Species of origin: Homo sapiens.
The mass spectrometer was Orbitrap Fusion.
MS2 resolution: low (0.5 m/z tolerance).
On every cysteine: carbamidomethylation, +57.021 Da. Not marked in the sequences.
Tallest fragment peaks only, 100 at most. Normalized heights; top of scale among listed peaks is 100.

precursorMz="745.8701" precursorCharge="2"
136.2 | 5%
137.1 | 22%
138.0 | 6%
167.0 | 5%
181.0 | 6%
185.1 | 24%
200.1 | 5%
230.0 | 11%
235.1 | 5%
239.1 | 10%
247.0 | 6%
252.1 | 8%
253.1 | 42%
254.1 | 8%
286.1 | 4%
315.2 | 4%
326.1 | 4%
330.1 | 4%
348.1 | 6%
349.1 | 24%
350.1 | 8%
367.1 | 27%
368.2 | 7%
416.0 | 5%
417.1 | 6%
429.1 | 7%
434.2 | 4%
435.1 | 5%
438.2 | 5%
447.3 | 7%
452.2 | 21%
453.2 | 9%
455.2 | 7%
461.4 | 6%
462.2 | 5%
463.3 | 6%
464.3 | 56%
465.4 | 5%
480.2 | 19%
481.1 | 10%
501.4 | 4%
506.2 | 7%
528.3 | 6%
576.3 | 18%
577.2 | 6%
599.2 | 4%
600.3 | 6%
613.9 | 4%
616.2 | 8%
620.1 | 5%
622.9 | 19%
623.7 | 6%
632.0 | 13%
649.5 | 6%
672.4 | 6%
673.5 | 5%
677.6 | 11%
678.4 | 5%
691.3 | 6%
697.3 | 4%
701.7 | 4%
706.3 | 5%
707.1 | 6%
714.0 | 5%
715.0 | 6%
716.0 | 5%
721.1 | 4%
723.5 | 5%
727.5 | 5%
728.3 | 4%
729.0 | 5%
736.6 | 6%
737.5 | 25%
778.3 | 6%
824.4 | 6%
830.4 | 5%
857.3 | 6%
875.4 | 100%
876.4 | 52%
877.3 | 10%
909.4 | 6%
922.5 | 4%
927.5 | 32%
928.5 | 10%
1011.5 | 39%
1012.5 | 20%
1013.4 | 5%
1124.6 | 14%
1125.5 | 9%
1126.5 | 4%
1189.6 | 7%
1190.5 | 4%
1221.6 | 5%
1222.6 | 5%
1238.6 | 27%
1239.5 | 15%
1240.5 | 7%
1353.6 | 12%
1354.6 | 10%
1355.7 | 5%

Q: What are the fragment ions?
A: 185.1 y1, 235.1 b2-H2O, 253.1 b2, 330.1 y2-H2O, 348.1 y2, 349.1 b3-H2O, 367.1 b3, 368.2 b3 13C, 438.2 y7^2, 447.3 y3, 452.2 a4, 480.2 b4, 506.2 y8^2, 576.3 y4, 577.2 y4 13C, 599.2 b5-NH3, 616.2 b5, 677.6 y11^2, 691.3 y5, 778.3 y6, 857.3 y7-H2O, 875.4 y7, 876.4 y7 13C, 1011.5 y8, 1012.5 y8 13C, 1124.6 y9, 1221.6 y10-NH3, 1238.6 y10, 1239.5 y10 13C, 1353.6 y11, 1354.6 y11 13C

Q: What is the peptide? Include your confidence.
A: HDNIK[Label:13C(6)15N(2)]PSDEVYR[Label:13C(6)15N(4)]
Confidence: confident
Runners-up: none

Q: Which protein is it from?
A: Pre-mRNA-processing factor 39 (PRPF39, Q86UA1), residues 142 to 153.

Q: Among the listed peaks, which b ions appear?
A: b2, b3, b4 and b5.